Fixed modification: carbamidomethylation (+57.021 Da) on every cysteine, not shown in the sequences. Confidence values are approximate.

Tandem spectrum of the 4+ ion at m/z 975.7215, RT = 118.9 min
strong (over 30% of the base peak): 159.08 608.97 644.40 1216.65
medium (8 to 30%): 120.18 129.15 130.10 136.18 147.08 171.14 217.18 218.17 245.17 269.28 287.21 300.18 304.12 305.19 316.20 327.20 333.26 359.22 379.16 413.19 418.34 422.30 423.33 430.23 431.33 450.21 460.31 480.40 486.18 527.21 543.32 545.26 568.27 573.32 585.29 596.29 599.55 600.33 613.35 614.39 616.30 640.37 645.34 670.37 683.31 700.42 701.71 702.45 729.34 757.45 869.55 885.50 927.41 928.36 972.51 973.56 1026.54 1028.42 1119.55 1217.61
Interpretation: ATNYYSPSSEGSILWNDEAIGIEWPFSQLPELSAK
Probability: 0.90
Close rivals: none in contention
Mods: none; Chemical formula: C178H259N41O58; Precursor error: -0.2 ppm; Explained intensity: 57%; Backbone bonds with an ion: 12 of 34; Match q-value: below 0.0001; Measured neutral mass: 3898.857 Da; Residues the ladder does not order: A1-Y4, P7-W24, P25-F26, P30-E31
Peak identities: y1 = 147.08, y2 = 218.17, y3 = 305.19, y4 = 418.34, y6 = 644.40, y7 = 757.45, y8 = 885.50, y9 = 972.51, y11 = 1216.65, y11²⁺ = 608.97, b4 = 450.21, b5 = 613.35, b6 = 700.42, y1-H2O = 129.15, y1-NH3 = 130.10, b6-NH3 = 683.31, a5 = 585.29, b3 or y3-H2O = 287.21, y10 or b21-H2O²⁺ = 1119.55, immonium F = 120.18, immonium Y = 136.18, immonium W = 159.08, y6+i = 645.34, y9+i = 973.56, y11+i = 1217.61

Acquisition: Species sampled: Salmonella phage SPN3US. Conditions of this sample: material: cells; medium: M9CA medium with glucose. Digestion of the proteins employed trypsin. Acquired on Orbitrap Fusion Lumos. Low-resolution MS/MS; allow 0.5 m/z on fragment masses.